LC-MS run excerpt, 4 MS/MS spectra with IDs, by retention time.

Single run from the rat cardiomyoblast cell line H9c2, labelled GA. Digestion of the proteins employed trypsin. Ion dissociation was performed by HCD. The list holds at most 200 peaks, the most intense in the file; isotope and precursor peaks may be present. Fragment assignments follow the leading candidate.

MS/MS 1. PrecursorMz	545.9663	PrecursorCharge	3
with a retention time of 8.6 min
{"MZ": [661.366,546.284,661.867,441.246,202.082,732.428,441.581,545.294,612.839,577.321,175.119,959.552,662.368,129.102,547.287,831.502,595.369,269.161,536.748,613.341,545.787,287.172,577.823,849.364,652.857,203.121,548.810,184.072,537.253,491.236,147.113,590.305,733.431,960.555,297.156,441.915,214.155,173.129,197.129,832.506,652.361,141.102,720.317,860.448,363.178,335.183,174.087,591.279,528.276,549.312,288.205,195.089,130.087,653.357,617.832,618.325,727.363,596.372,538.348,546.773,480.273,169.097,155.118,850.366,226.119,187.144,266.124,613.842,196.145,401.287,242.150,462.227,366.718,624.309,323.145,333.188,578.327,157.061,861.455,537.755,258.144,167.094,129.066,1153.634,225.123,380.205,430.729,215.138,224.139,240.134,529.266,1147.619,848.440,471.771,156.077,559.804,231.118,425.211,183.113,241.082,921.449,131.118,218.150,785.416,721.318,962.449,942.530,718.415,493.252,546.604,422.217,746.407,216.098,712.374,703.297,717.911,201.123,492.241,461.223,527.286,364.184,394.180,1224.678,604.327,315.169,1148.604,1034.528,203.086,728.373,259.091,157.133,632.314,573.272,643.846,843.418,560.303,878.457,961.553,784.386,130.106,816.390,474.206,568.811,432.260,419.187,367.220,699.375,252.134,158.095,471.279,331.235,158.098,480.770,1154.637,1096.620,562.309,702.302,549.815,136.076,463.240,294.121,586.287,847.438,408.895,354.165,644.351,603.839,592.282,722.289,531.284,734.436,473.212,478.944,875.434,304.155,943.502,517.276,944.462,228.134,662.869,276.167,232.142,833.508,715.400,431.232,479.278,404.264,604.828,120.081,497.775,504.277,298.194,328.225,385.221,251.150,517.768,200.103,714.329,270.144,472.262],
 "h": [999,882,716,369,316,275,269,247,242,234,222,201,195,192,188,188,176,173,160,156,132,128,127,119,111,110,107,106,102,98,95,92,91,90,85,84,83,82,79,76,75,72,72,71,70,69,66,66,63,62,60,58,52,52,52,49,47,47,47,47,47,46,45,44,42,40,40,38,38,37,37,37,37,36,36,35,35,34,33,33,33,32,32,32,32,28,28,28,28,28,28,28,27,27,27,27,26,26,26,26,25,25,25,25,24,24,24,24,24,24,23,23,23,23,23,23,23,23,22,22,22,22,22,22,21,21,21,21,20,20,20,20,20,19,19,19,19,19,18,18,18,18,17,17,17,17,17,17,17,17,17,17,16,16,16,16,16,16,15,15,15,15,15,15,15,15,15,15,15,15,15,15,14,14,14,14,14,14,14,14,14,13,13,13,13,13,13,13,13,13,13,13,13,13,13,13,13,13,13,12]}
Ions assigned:
| m/z | ion |
|---|---|
| 129.066 | internal AG |
| 141.102 | internal PA-CO |
| 158.095 | y1-NH3 |
| 167.094 | internal GH-CO |
| 169.097 | internal PA |
| 173.129 | internal SL-CO |
| 174.087 | a3 |
| 175.119 | y1 |
| 183.113 | internal SL-H2O |
| 184.072 | b3-H2O |
| 195.089 | internal GH |
| 201.123 | internal SL |
| 202.082 | b3 |
| 203.086 | b3 isotope |
| 226.119 | internal PAG |
| 228.134 | internal QV |
| 240.134 | internal GSL-H2O |
| 251.150 | internal HI |
| 258.144 | internal GSL |
| 266.124 | internal HQ |
| 287.172 | a4 |
| 288.205 | y2 |
| 297.156 | b4-H2O |
| 315.169 | b4 |
| 323.145 | internal GHQ |
| 363.178 | internal PAGH |
| 364.184 | internal PAGH isotope |
| 366.718 | y6++ |
| 367.220 | y6++ isotope |
| 401.287 | y3 |
| 422.217 | internal GHQV |
| 471.771 | y8-NH3++ |
| 478.944 | y13+++ |
| 479.278 | y13+++ isotope |
| 491.236 | internal PAGHQ |
| 492.241 | internal PAGHQ isotope |
| 538.348 | y4 |
| 548.810 | y9++ |
| 549.312 | y9++ isotope |
| 549.815 | y9++ 2nd isotope |
| 568.811 | y10-NH3++ |
| 577.321 | y10++ |
| 577.823 | y10++ isotope |
| 578.327 | y10++ 2nd isotope |
| 590.305 | internal PAGHQV |
| 595.369 | y5 |
| 596.372 | y5 isotope |
| 604.327 | y11-NH3++ |
| 604.828 | y11-NH3++ isotope |
| 612.839 | y11++ |
| 613.341 | y11++ isotope |
| 613.842 | y11++ 2nd isotope |
| 652.857 | y12-NH3++ |
| 653.357 | y12-NH3++ isotope |
| 661.366 | y12++ |
| 661.867 | y12++ isotope |
| 662.368 | y12++ 2nd isotope |
| 662.869 | y12++ 3rd isotope |
| 715.400 | y6-NH3 |
| 717.911 | y13++ |
| 718.415 | y13++ isotope |
| 732.428 | y6 |
| 733.431 | y6 isotope |
| 734.436 | y6 2nd isotope |
| 831.502 | y7 |
| 832.506 | y7 isotope |
| 833.508 | y7 2nd isotope |
| 942.530 | y8-NH3 |
| 959.552 | y8 |
| 960.555 | y8 isotope |
| 961.553 | y8 2nd isotope |
| 1096.620 | y9 |
| 1153.634 | y10 |
| 1154.637 | y10 isotope |
| 1224.678 | y11 |
Proposed peptides:
1) GGSLPAGHQVHGHILR (firm, 99%)
Modifications: none
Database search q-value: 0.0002
Observed mass: 1634.877 Da

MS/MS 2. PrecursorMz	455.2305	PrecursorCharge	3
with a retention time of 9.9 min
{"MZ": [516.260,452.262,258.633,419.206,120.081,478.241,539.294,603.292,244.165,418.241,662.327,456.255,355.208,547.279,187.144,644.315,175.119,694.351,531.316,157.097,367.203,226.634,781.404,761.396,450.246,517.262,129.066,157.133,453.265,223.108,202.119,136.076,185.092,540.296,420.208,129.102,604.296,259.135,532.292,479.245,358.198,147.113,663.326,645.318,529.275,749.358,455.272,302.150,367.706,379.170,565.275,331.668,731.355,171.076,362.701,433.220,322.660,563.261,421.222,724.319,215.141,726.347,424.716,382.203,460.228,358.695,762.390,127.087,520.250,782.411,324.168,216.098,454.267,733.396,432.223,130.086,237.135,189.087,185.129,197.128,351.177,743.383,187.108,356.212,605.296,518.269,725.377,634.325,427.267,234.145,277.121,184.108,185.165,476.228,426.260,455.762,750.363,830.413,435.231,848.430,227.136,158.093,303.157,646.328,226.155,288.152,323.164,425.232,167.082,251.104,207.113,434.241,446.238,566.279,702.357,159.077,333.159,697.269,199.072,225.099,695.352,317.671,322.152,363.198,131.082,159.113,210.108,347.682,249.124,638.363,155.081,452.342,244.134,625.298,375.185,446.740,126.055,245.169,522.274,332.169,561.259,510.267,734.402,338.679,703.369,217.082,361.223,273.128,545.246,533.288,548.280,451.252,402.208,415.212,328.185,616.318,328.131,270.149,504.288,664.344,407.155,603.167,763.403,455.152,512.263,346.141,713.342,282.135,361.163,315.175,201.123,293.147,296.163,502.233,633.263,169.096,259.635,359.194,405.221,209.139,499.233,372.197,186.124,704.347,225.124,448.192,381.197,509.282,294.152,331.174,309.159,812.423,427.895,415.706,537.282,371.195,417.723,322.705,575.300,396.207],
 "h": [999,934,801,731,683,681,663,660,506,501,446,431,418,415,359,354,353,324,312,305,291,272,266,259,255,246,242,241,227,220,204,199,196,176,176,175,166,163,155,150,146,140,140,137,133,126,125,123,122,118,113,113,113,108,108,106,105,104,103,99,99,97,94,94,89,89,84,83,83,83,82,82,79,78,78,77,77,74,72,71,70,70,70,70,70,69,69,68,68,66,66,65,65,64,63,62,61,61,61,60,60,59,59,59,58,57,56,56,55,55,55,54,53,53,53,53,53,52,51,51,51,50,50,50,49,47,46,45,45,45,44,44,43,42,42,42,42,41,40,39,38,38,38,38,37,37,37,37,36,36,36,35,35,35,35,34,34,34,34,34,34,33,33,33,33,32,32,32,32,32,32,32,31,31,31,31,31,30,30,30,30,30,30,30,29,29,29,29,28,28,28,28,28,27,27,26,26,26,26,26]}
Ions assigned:
| m/z | ion |
|---|---|
| 127.087 | a2 |
| 155.081 | b2 |
| 158.093 | y1-NH3 |
| 175.119 | y1 |
| 210.108 | y3++ |
| 226.634 | y4-CH4SO++ |
| 227.136 | y4-CH4SO++ isotope |
| 258.633 | y4++ |
| 259.135 | y4++ isotope |
| 259.635 | y4++ 2nd isotope |
| 270.149 | y5-CH4SO++ |
| 288.152 | b6++ |
| 293.147 | y5-H2O++ |
| 302.150 | y5++ |
| 322.152 | y2 |
| 322.660 | b7-H2O++ |
| 323.164 | b7-H2O++ isotope |
| 324.168 | internal SHV |
| 331.668 | b7++ |
| 332.169 | b7++ isotope |
| 351.177 | a4 |
| 355.208 | y3-CH4SO |
| 356.212 | y3-CH4SO isotope |
| 361.163 | b4-H2O |
| 371.195 | internal PSVS |
| 372.197 | b8-H2O++ |
| 379.170 | b4 |
| 381.197 | b8++ |
| 415.706 | b9-H2O++ |
| 419.206 | y3 |
| 420.208 | y3 isotope |
| 421.222 | internal PSHV |
| 424.716 | b9++ |
| 450.246 | a5 |
| 451.252 | a5 isotope |
| 452.262 | y4-CH4SO |
| 453.265 | y4-CH4SO isotope |
| 454.267 | y4-CH4SO 2nd isotope |
| 460.228 | b5-H2O |
| 478.241 | b5 |
| 479.245 | b5 isotope |
| 499.233 | y4-NH3 |
| 516.260 | y4 |
| 517.262 | y4 isotope |
| 518.269 | internal PSHVP |
| 539.294 | y5-CH4SO |
| 540.296 | y5-CH4SO isotope |
| 575.300 | b6 |
| 603.292 | y5 |
| 604.296 | y5 isotope |
| 605.296 | y5 2nd isotope |
| 638.363 | y6-CH4SO |
| 644.315 | b7-H2O |
| 645.318 | b7-H2O isotope |
| 662.327 | b7 |
| 663.326 | b7 isotope |
| 702.357 | y6 |
| 733.396 | a8 |
| 734.402 | a8 isotope |
| 743.383 | b8-H2O |
| 761.396 | b8 |
| 830.413 | b9-H2O |
| 848.430 | b9 |
Proposed peptides:
1) GPSHVPSVSPPM[Oxidation]R (firm, 99%)
Modifications: oxidation on M12
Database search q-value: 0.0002
Observed mass: 1362.670 Da

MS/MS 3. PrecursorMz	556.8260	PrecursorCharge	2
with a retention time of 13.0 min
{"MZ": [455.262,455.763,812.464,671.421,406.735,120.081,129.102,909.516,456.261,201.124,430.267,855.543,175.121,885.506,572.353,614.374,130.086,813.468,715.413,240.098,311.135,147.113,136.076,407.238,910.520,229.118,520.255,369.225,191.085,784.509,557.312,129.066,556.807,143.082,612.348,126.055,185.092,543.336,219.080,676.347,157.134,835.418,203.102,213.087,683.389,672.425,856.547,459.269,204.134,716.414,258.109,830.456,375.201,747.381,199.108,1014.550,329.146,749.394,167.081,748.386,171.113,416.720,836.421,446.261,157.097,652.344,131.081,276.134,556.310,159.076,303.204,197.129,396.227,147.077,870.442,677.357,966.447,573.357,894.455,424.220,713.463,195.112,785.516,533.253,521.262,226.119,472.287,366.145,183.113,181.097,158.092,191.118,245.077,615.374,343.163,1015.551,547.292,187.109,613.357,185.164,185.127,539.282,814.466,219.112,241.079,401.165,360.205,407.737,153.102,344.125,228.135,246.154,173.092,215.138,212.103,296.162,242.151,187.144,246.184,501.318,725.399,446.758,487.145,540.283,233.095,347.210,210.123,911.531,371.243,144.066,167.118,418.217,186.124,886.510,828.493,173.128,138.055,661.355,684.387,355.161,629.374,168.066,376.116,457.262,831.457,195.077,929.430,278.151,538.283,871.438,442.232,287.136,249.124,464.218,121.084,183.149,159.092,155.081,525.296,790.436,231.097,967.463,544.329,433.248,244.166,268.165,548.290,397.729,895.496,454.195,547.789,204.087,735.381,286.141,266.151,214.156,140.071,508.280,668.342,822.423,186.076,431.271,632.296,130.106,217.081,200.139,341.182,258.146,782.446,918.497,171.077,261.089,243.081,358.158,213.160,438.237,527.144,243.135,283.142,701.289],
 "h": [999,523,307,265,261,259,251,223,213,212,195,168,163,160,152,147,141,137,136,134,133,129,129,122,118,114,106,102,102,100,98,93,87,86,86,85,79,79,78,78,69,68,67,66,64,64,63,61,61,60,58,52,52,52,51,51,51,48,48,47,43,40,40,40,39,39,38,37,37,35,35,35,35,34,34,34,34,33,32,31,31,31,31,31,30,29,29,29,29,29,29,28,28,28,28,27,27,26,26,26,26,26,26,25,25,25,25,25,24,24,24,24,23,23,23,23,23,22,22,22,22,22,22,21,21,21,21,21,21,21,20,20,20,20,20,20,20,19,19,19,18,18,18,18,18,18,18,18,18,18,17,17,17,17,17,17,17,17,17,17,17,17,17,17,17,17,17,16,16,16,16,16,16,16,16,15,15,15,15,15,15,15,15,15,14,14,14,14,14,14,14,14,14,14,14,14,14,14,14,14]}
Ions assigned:
| m/z | ion |
|---|---|
| 158.092 | y1-NH3 |
| 175.121 | y1 |
| 240.098 | b2-H2O |
| 241.079 | b2-NH3 |
| 246.154 | y2 |
| 258.109 | b2 |
| 311.135 | b3-H2O |
| 329.146 | b3 |
| 360.205 | y3 |
| 424.220 | b4-H2O |
| 442.232 | b4 |
| 459.269 | y4 |
| 572.353 | y5 |
| 573.357 | y5 isotope |
| 671.421 | y6 |
| 672.425 | y6 isotope |
| 784.509 | y7 |
| 785.516 | y7 isotope |
| 855.543 | y8 |
| 856.547 | y8 isotope |
Proposed peptides:
1) EQAIVLVNAR (firm, 99%)
Modifications: none
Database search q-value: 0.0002
Observed mass: 1111.637 Da
Looks chimeric with: VEGDVALPSVK (2+, m/z 557.31): y1 147.113, b2 229.118, y2 246.184, b3 286.141, b4 401.165, y4 430.267, y9 885.506, y10 1014.550

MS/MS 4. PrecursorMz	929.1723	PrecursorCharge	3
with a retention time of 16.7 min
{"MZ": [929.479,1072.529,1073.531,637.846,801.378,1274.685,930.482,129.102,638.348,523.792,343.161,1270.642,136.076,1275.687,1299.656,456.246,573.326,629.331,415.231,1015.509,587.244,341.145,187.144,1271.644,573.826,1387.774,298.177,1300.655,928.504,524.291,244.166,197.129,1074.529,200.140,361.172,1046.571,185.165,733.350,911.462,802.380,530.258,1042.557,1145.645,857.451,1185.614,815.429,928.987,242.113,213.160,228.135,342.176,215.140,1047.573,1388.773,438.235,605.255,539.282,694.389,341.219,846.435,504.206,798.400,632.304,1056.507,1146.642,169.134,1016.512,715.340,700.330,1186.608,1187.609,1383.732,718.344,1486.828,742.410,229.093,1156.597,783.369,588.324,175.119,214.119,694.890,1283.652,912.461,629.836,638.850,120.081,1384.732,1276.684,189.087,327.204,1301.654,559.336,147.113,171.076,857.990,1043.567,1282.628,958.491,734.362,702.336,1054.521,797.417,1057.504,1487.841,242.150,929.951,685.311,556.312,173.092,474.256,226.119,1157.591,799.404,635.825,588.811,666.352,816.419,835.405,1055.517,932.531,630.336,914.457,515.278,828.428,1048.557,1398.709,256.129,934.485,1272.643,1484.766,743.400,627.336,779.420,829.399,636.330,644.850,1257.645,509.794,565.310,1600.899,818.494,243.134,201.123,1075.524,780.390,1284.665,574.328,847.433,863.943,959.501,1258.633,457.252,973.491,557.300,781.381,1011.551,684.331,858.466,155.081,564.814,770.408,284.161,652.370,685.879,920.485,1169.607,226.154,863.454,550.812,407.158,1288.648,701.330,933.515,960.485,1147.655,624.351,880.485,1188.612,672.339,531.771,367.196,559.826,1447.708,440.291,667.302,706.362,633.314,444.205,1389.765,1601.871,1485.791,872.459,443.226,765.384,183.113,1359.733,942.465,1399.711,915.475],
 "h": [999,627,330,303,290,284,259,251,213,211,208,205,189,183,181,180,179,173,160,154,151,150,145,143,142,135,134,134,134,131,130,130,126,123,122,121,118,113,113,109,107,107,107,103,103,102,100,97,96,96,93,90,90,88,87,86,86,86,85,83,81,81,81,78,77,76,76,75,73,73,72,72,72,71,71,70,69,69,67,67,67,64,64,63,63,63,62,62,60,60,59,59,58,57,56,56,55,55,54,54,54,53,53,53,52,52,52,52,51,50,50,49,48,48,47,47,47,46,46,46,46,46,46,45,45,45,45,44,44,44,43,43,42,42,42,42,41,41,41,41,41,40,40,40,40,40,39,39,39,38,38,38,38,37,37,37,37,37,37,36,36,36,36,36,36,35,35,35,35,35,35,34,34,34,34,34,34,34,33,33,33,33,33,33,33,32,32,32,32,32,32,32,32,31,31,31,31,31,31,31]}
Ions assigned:
| m/z | ion |
|---|---|
| 129.102 | y1-H2O |
| 147.113 | y1 |
| 185.165 | a2 |
| 213.160 | b2 |
| 226.154 | y2-H2O |
| 228.135 | internal IGG |
| 244.166 | y2 |
| 327.204 | internal LVN |
| 341.219 | b3 |
| 342.176 | internal NIGG |
| 343.161 | internal NVE |
| 415.231 | y4 |
| 440.291 | b4 |
| 456.246 | internal NVEL |
| 457.252 | internal NVEL isotope |
| 515.278 | b9-NH3++ |
| 523.792 | b9++ |
| 524.291 | b9++ isotope |
| 530.258 | y5 |
| 564.814 | b10-NH3++ |
| 565.310 | b10-NH3++ isotope |
| 573.326 | b10++ |
| 573.826 | b10++ isotope |
| 574.328 | b10++ 2nd isotope |
| 629.331 | y6 |
| 630.336 | y6 isotope |
| 637.846 | b11++ |
| 638.348 | b11++ isotope |
| 638.850 | b11++ 2nd isotope |
| 685.879 | b12-NH3++ |
| 694.389 | b12++ |
| 694.890 | b12++ isotope |
| 742.410 | y7 |
| 818.494 | b7 |
| 932.531 | b8 |
| 958.491 | y9 |
| 959.501 | y9 isotope |
| 1015.509 | y10 |
| 1016.512 | y10 isotope |
| 1046.571 | b9 |
| 1047.573 | b9 isotope |
| 1054.521 | y11-H2O |
| 1055.517 | y11-H2O isotope |
| 1072.529 | y11 |
| 1073.531 | y11 isotope |
| 1074.529 | y11 2nd isotope |
| 1075.524 | y11 3rd isotope |
| 1145.645 | b10 |
| 1146.642 | b10 isotope |
| 1147.655 | b10 2nd isotope |
| 1185.614 | y12 |
| 1186.608 | y12 isotope |
| 1187.609 | y12 2nd isotope |
| 1188.612 | y12 3rd isotope |
| 1274.685 | b11 |
| 1275.687 | b11 isotope |
| 1276.684 | b11 2nd isotope |
| 1282.628 | y13-NH3 |
| 1299.656 | y13 |
| 1300.655 | y13 isotope |
| 1301.654 | y13 2nd isotope |
| 1387.774 | b12 |
| 1388.773 | b12 isotope |
| 1389.765 | b12 2nd isotope |
| 1486.828 | b13 |
| 1487.841 | b13 isotope |
Proposed peptides:
1) VLQVLHQNNVELVNIGGTDIVDGNPK (firm, 99%)
Modifications: none
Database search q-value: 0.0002
Observed mass: 2784.495 Da